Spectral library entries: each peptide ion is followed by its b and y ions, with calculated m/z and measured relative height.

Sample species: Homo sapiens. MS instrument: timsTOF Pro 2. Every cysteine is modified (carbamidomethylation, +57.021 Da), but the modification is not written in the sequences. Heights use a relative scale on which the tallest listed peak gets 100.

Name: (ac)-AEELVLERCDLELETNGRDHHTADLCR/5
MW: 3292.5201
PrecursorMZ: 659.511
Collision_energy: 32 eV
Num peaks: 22
243.098 35 b2
372.140 63 b3
436.706 65 y7++
448.234 100 y3
485.224 54 b4
505.235 88 y8++
563.261 15 y4
584.293 50 b5
629.293 13 b10++
634.298 83 y5
669.310 35 y11++
726.331 36 y12++
735.345 13 y6
776.855 33 y13++
841.377 60 y14++
872.404 44 y7
897.919 90 y15++
962.440 62 y16++
1009.463 33 y8
1018.982 27 y17++
1370.662 31 b11
1499.705 68 b12

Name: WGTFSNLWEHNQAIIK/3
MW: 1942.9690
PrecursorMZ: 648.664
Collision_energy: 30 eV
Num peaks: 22
244.108 13 b2
260.197 11 y2
373.281 40 y3
412.243 65 y7++
476.764 59 y8++
569.804 63 y9++
572.377 46 y5
579.256 38 b5
626.346 12 y10++
683.367 21 y11++
686.420 26 y6
726.883 100 y12++
800.418 27 y13++
806.383 21 b7
823.478 21 y7
842.897 51 b14++
850.941 62 y14++
879.452 60 y15++
952.521 13 y8
992.462 35 b8
1138.600 54 y9
1251.684 38 y10

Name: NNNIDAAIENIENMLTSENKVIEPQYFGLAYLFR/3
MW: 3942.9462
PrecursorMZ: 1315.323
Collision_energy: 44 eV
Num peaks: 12
456.220 40 b4
571.247 56 b5
598.335 84 y4
687.864 60 y11++
826.405 20 b8
1138.092 24 y19++
1164.560 100 b21++
1221.102 48 b22++
1277.668 26 y10
1317.175 52 y22++
1374.720 42 y11
1503.763 42 y12

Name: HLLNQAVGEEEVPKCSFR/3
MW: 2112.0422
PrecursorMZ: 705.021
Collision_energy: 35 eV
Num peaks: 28
251.150 15 b2
349.176 100 y5++
364.234 42 b3
388.724 94 b7++
397.703 55 y6++
417.235 51 b8++
447.237 54 y7++
478.277 33 b4
546.278 96 b10++
569.250 34 y4
606.336 36 b5
610.799 76 b11++
669.311 58 y11++
677.373 43 b6
697.345 55 y5
776.441 88 b7
794.398 78 y6
833.463 93 b8
875.415 94 y15++
893.466 16 y7
931.957 81 y16++
962.505 34 b9
988.499 37 y17++
1022.509 39 y8
1220.591 16 b11
1280.594 57 y10
1337.615 61 y11
1436.684 30 y12

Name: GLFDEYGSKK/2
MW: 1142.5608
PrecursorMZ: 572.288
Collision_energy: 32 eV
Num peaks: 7
318.181 35 b3
362.240 30 y3
419.261 23 y4
582.325 45 y5
711.367 100 y6
826.394 29 y7
973.463 53 y8

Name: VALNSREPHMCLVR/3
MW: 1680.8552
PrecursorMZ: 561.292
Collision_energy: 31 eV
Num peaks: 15
387.271 41 y3
408.204 60 y6++
547.302 36 y4
599.303 83 y9++
641.373 18 b6
642.819 22 y10++
678.343 100 y5
699.840 18 y11++
704.845 26 b12++
756.382 47 y12++
770.416 20 b7
791.901 45 y13++
815.401 8 y6
912.454 47 y7
1041.497 8 y8

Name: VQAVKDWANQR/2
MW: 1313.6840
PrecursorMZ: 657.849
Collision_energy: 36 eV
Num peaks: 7
299.171 58 b3
488.258 64 y4
641.362 47 b6
674.337 57 y5
789.364 100 y6
917.459 64 y7
1087.564 63 y9

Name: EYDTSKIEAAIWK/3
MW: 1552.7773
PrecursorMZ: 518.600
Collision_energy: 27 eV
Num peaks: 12
293.113 74 b2
333.192 89 y2
415.742 100 y7++
446.276 50 y3
479.790 41 y8++
509.188 35 b4
517.313 83 y4
523.306 36 y9++
573.830 17 y10++
588.350 83 y5
631.343 76 y11++
717.393 79 y6

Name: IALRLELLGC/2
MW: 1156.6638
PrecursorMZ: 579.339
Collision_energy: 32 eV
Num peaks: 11
236.070 16 y2
349.154 16 y3
454.314 38 b4
462.238 100 y4
567.398 59 b5
696.440 73 b6
809.524 94 b7
922.608 43 b8
973.550 36 y8
979.630 16 b9
1044.587 17 y9

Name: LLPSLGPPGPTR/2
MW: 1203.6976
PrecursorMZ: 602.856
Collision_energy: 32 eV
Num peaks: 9
373.219 10 y3
411.260 26 b4
430.241 29 y4
527.294 100 y5
624.346 55 y6
681.368 41 y7
794.452 11 y8
881.484 55 y9
978.537 39 y10

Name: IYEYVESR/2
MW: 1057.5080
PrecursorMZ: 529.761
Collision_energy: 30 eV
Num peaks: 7
262.151 37 y2
277.155 57 b2
391.194 16 y3
490.262 66 y4
653.325 73 y5
782.368 100 y6
945.431 37 y7

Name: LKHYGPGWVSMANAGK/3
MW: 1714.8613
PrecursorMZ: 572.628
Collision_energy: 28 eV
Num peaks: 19
275.171 17 y3
389.214 19 y4
460.251 87 y5
470.245 59 b8++
519.780 72 b9++
542.309 17 b4
559.277 17 y11++
563.296 55 b10++
591.292 21 y6
599.330 9 b5
664.334 55 b12++
678.324 100 y7
753.404 18 b7
777.392 20 y8
801.896 31 y15++
939.484 56 b8
963.472 10 y9
1125.584 8 b10
1174.567 33 y12

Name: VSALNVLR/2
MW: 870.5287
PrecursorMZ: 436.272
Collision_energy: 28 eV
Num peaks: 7
288.203 15 y2
387.271 8 y3
485.272 27 b5
501.314 39 y4
614.398 39 y5
685.436 39 y6
772.468 100 y7

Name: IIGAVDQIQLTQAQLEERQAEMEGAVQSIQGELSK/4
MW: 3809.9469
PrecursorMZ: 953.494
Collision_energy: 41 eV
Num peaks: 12
533.293 83 y5
544.801 67 y10++
661.352 57 y6
838.912 38 y16++
861.468 17 y8
938.531 40 b9
989.526 41 y9
1068.076 100 b19++
1345.696 47 y13
1380.677 19 y25++
1437.219 17 y26++
1592.901 17 b15